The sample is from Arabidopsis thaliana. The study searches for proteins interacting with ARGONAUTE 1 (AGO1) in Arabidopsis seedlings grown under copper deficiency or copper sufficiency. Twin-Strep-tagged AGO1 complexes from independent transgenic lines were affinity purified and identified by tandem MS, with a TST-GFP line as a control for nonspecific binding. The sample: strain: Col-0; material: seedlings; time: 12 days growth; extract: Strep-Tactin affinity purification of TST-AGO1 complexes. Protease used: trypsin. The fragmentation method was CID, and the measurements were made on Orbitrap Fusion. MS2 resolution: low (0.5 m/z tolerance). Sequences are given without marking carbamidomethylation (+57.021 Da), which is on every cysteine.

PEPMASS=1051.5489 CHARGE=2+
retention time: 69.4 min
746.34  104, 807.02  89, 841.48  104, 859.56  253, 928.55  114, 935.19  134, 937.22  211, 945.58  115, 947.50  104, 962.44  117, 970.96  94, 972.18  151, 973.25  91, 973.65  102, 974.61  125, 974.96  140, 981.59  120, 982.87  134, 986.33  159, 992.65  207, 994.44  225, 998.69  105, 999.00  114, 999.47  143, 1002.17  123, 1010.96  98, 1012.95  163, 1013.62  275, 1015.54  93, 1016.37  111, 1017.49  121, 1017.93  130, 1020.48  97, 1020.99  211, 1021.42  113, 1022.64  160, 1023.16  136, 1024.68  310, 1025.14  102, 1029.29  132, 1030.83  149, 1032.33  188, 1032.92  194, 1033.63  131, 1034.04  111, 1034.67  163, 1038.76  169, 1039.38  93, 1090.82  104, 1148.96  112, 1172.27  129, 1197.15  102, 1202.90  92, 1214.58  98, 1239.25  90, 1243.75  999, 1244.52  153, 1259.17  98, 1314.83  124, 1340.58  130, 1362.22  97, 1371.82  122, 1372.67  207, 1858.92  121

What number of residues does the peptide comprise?
Residue count: 19.

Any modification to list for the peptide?
No, none to report.

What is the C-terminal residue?
That is lysine (K).

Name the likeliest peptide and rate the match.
{"IFVEELGAPESSLLNCVPK": "high, 99%"}

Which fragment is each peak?
1017.49 = y9, 1243.75 = y11, 1314.83 = y12, 1371.82 = y13, 859.56 = b8, 1372.67 = b13, 1858.92 = b17, 841.48 = b8-H2O

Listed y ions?
y9, y11, y12 and y13.